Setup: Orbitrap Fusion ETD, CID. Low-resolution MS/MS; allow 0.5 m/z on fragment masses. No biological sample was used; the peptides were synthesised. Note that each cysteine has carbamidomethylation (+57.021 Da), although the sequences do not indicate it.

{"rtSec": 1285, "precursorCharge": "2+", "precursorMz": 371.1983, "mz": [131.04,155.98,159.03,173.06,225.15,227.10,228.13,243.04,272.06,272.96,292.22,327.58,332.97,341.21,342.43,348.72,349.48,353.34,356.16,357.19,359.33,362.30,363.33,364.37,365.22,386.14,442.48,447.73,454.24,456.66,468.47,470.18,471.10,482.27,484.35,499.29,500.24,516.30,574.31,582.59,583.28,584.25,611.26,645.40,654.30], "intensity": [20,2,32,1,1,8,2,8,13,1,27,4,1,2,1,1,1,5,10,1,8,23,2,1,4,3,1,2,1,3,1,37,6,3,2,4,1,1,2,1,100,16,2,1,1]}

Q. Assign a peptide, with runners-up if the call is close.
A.
1) SALNLSH - 99%

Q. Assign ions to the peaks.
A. 131.04 a2, 159.03 b2, 227.10 y4-H2O++ or y4-NH3++, 243.04 y2, 272.06 b3, 292.22 y5++, 327.58 y6++, 356.16 y3, 357.19 y3 iso1, 362.30 p-H2O++, 386.14 b4, 470.18 y4, 471.10 y4 iso1, 482.27 b5-NH3, 499.29 b5, 500.24 b5 iso1, 583.28 y5, 584.25 y5 iso1